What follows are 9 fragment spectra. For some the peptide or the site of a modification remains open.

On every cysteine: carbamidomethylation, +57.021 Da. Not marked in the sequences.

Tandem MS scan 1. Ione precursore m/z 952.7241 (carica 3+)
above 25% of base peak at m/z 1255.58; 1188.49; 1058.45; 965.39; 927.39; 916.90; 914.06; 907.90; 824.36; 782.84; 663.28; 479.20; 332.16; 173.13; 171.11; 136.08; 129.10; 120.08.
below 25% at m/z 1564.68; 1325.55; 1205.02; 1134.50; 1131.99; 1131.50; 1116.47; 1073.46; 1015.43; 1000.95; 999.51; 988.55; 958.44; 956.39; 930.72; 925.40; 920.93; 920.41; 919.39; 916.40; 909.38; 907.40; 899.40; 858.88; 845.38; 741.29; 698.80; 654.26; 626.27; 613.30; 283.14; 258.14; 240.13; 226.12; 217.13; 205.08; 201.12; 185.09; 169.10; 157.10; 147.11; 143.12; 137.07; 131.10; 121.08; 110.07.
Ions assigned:
- y14^2, 782.84
- y17^2, 965.39
- y15-H3PO4^2, 824.36
- immonium F, 120.08
- b8, 927.39
- b4, 479.20
- b3, 332.16
- y17-H3PO4^2+i, 916.90
- y10, 1188.49
- y11^2, 663.28
- b8-H2O, 909.38
- y9, 1073.46
- b6, 741.29
- a2, 157.10
- internal PFM[Oxidation]FD, 654.26
- b2, 185.09
- y17-H3PO4^2, 916.40
- internal PA, 169.10
- internal PAA, 240.13
- y11, 1325.55
- y8, 958.44
- y14, 1564.68
- y12^2, 698.80
- b5, 626.27
- y17-H2O^2, 956.39
- a8, 899.40
- immonium H, 110.07
Rank 1: SPFM[Oxidation]FDSVPST[Phospho]PAAHDDFSNNSFSR (85%); alternatively SPFM[Oxidation]FDSVPS[Phospho]TPAAHDDFSNNSFSR (15%)
Modified residues: oxidation on M4 and phosphorylation on T11; Cleavages seen: 12 of 24; Residues whose order the peaks leave open: S1-P2, S7-V8, P9-T11, P12-A13, F18-R25

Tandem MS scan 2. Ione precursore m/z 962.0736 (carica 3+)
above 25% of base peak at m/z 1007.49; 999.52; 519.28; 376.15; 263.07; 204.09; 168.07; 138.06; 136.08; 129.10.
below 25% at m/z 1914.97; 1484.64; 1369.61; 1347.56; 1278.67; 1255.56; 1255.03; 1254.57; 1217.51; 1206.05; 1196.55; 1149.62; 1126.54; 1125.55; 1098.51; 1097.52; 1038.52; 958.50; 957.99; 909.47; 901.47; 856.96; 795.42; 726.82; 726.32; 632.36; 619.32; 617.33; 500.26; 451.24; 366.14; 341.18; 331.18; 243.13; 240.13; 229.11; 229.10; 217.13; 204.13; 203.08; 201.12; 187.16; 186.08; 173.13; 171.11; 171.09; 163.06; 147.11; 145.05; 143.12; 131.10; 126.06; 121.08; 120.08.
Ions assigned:
- b3, 376.15
- immonium Y, 136.08
- b2, 263.07
- y1-H2O, 129.10
- y5, 519.28
- y22-H3PO4^2, 1206.05
- y6, 632.36
- y10, 1125.55
- y2, 204.13
- y8, 909.47
- y22^2, 1255.03
- y12, 1369.61
- y11+i, 1255.56
- y9, 1038.52
- y11, 1254.57
- y13, 1484.64
- y10+i, 1126.54
- y1, 147.11
- y7, 795.42
Rank 1: M[Oxidation]DISELRS[Phospho]GESVDDESENYLSDLGK (50%); alternatively M[Oxidation]DISELRSGES[Phospho]VDDESENYLSDLGK (35%); alternatively M[Oxidation]DIS[Phospho]ELRSGESVDDESENYLSDLGK (10%)

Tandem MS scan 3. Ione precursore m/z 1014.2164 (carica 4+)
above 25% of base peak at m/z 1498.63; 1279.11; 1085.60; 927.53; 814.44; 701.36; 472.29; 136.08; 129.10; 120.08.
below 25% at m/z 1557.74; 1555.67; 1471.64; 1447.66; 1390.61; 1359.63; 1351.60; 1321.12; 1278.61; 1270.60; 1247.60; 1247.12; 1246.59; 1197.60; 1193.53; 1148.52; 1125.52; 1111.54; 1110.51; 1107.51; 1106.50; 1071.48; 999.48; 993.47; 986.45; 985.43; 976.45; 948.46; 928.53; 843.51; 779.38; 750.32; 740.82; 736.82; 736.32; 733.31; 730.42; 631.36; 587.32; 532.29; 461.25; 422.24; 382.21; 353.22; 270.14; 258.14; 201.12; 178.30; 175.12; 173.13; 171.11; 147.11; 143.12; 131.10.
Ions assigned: nothing assigned
Rank 1: unknown

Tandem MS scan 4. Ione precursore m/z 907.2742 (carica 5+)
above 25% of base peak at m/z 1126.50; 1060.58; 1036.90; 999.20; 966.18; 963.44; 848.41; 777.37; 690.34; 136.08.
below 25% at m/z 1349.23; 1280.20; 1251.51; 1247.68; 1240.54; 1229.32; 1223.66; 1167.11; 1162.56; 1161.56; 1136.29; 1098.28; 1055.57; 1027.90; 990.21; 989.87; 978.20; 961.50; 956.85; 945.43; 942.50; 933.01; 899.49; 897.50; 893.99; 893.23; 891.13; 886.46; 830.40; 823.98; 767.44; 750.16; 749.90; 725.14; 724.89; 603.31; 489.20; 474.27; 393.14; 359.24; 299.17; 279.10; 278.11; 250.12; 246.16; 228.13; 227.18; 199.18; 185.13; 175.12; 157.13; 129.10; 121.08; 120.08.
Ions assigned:
- y7, 777.37
- b28^3, 999.20
- y9, 963.44
- y8, 848.41
- b30^3, 1060.58
- b27^3, 966.18
- b29^3, 1036.90
- y6, 690.34
- immonium Y, 136.08
- y10, 1126.50
- b26^3, 942.50
- y11, 1240.54
- y5, 603.31
- y4, 474.27
- internal NY-CO, 250.12
- internal NYD, 393.14
- internal NY, 278.11
- internal IN, 228.13
- b24^2, 1280.20
- y3, 359.24
- b32^3, 1136.29
- b17^2, 933.01
- internal YD, 279.10
- b31^3, 1098.28
- b15^2, 823.98
- b23^2, 1223.66
- b25^3, 899.49
- y9-H2O, 945.43
- b2, 227.18
- y1, 175.12
- y2, 246.16
- b14^2, 767.44
- a2, 199.18
- internal LA, 185.13
- b22^2, 1167.11
- b8, 886.46
- b16^2, 897.50
- internal LA-CO, 157.13
- y8-H2O, 830.40
- internal AIN, 299.17
Rank 1: ILADKETDKILGVHIM[Oxidation]APNAGELIHEAVLAINYDASSEDIAR (70%); alternatively ILADKETDKILGVHIMSPNAGELIHEAVLAINYDASSEDIAR (30%)

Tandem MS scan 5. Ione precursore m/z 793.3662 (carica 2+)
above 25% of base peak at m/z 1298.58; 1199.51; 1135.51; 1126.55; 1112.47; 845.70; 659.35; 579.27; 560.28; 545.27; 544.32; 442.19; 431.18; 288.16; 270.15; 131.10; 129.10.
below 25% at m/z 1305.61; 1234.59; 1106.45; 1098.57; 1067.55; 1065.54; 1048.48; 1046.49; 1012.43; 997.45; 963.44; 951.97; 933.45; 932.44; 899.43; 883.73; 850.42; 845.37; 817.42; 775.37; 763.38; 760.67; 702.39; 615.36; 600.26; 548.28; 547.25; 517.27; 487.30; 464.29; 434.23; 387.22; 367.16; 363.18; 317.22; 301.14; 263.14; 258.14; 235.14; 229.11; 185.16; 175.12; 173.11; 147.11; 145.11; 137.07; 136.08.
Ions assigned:
- y11, 1199.51
- b3-H2O, 270.15
- b3, 288.16
- y1-H2O, 129.10
- y11-CH4SO, 1135.51
- y12, 1298.58
- y10, 1112.47
- y3, 363.18
- y9, 997.45
- y8, 850.42
- y9-CH4SO, 933.45
- y1, 147.11
- y4, 434.23
- y10-CH4SO, 1048.48
- b4, 387.22
- y12-CH4SO, 1234.59
- y11^2, 600.26
- y2-H2O, 258.14
- y7, 763.38
Rank 1: SSIVSDM[Oxidation]STDLASEK (99%)
Modified residues: oxidation on M7; Cleavages seen: 9 of 14; Residues whose order the peaks leave open: S1-I3, T9-L11, S13-E14

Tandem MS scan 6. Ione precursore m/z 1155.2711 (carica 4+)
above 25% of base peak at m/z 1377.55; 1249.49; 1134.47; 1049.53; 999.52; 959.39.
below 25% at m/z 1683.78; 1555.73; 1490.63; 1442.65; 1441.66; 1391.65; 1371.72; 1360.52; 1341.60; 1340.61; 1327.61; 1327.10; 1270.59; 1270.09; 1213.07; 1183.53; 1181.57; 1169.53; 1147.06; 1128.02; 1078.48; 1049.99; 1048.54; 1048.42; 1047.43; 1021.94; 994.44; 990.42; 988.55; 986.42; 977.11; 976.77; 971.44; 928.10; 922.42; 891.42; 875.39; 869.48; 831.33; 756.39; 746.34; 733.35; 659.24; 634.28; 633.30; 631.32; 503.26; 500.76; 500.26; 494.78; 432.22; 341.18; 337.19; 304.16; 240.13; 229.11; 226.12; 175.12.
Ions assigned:
- y11, 1249.49
- y12, 1377.55
- b9, 959.39
- y10, 1134.47
- b21^2, 1128.02
- y13, 1490.63
- y9, 1047.43
- b20^2, 1078.48
- b27^3+i, 977.11
- y4, 503.26
- b23^2, 1213.07
- y6, 746.34
- b24^2+i, 1270.59
- y7, 875.39
- y5, 631.32
- y3, 432.22
- y12-NH3, 1360.52
- y2, 304.16
- b19^2, 1021.94
- b25^2+i, 1327.61
- y8, 990.42
- y9+i, 1048.42
- b27^3, 976.77
- y1, 175.12
- b7, 831.33
- b5, 659.24
- b11, 1169.53
- b24^2, 1270.09
- internal GAP, 226.12
- b25^2, 1327.10
- b18^2, 986.42
Rank 1: HNDYETAGAPLSGNM[Oxidation]M[Oxidation]HIAIVGINNQM[Oxidation]SLLQDSGDEDQAQER (99%)
Modified residues: oxidation on M15, oxidation on M16 and oxidation on M27; Cleavages seen: 25 of 41; Residues whose order the peaks leave open: H1-E5, T6-A7, G8-A9, P10-L11, S12-I18, G22-I23, Q26-M27, S28-L29

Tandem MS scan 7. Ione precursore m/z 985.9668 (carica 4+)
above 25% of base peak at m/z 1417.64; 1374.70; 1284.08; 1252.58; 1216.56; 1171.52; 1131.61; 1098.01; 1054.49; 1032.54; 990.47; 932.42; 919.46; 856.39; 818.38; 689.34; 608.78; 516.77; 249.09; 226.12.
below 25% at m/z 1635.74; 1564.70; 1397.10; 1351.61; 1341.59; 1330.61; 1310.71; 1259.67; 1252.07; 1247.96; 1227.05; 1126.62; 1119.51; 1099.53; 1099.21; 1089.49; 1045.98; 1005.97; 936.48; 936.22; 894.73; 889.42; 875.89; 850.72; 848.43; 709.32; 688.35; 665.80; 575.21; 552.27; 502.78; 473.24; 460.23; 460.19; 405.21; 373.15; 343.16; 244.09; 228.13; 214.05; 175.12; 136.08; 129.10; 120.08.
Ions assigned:
- y18^2, 1054.49
- y22^3, 856.39
- y10, 1216.56
- b13, 1374.70
- y22^2, 1284.08
- y10^2, 608.78
- b10, 1032.54
- y19^2, 1098.01
- y6, 818.38
- b11, 1131.61
- b10^2, 516.77
- b9, 919.46
- y22-CH4SO^2+i, 1252.58
- y12, 1417.64
- y20^2, 1171.52
- internal PQ, 226.12
- y5, 689.34
- y8, 990.47
- b2, 249.09
- immonium F, 120.08
- y23^2, 1341.59
- y11, 1330.61
- b12, 1259.67
- y7, 889.42
- y22-CH4SO^2, 1252.07
- b9^2, 460.23
- internal VQD, 343.16
- y23^3, 894.73
- b13-CH4SO, 1310.71
- y15^2, 875.89
- internal PQM[Oxidation]S, 460.19
- internal QD, 244.09
- y12^2, 709.32
- y1, 175.12
- y4, 552.27
- y3, 405.21
- y21-NH3^2, 1227.05
- internal PQM[Oxidation], 373.15
- b8, 848.43
- y11^2, 665.80
- y18-NH3^2, 1045.98
- y24-NH3^2, 1397.10
- y13, 1564.70
- y9, 1119.51
- internal PFLD, 473.24
- y17^2, 1005.97
- y19-NH3^2, 1089.49
- y14, 1635.74
- internal VQ, 228.13
Rank 1: TM[Oxidation]AEKLGTALVQDPQM[Oxidation]SPFLDAFSNPETAEHFTER (99%)
Modified residues: oxidation on M2 and oxidation on M16; Cleavages seen: 25 of 34; Residues whose order the peaks leave open: T1-M2, A3-T8, P14-Q15, F19-L20, T33-E34

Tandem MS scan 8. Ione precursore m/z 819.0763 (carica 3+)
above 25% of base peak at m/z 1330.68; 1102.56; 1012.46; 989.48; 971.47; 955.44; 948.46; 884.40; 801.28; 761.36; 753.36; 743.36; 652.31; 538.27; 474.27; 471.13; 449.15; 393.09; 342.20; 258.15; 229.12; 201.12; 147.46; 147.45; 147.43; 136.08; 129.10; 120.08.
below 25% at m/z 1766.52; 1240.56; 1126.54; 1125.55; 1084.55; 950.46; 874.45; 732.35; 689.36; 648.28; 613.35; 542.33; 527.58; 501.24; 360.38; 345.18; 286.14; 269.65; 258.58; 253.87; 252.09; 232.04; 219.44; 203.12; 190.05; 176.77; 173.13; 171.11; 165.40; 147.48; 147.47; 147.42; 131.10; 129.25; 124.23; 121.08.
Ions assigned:
- y4, 538.27
- y6, 753.36
- y9, 1012.46
- y7, 884.40
- b11, 1102.56
- y9-CH4SO, 948.46
- b10, 989.48
- internal LS, 201.12
- internal LD, 229.12
- b13, 1330.68
- y8, 955.44
- y5, 652.31
- y4-CH4SO, 474.27
- b10-H2O, 971.47
- internal LLD, 342.20
- immonium F, 120.08
- b8-H2O, 743.36
- b8, 761.36
- y1-H2O, 129.10
- b3, 258.15
- y11, 1240.56
- b9, 874.45
- y6-CH4SO, 689.36
- y10, 1125.55
- y10+i, 1126.54
- internal GL, 171.11
- b7, 648.28
- b11-H2O, 1084.55
- internal DLG, 286.14
- b4, 345.18
- internal LS-CO, 173.13
Rank 1: SGLSSDTLLDILDLGAMTNPM[Oxidation]FK (99%)
Modified residues: oxidation on M21; Cleavages seen: 15 of 22; Residues whose order the peaks leave open: S1-L3, S5-T7, P20-K23

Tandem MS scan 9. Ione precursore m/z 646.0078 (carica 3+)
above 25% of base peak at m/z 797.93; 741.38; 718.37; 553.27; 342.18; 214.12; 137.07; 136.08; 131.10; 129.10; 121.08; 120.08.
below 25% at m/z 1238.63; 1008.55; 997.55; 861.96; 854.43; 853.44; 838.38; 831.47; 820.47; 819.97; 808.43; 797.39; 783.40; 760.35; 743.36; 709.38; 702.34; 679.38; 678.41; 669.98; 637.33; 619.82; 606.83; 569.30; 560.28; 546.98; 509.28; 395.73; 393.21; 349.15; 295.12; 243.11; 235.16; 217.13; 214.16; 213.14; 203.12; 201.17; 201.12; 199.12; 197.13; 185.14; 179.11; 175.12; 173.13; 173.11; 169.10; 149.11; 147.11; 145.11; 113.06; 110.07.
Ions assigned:
- y14^2, 741.38
- y1-H2O, 129.10
- y15^2, 797.93
- b3, 342.18
- b2, 214.12
- y11^2, 619.82
- y16-NH3^2, 853.44
- y1, 147.11
- y7, 808.43
- y10^2, 569.30
- y11, 1238.63
- y14-CH4SO^2, 709.38
- y9, 1008.55
- y4, 509.28
- y16^2, 861.96
- y6, 679.38
Rank 1: VNQIGSVTESIEAVKM[Oxidation]SK (99%)
Modified residues: oxidation on M16; Cleavages seen: 10 of 17; Residues whose order the peaks leave open: V1-N2, G5-V7, S10-I11, A13-V14, K15-S17

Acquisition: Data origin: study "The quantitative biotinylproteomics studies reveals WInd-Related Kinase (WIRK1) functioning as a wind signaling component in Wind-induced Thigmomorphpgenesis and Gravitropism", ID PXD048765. Organism(s): Arabidopsis thaliana. Measurements were performed with Orbitrap Fusion Lumos as the instrument.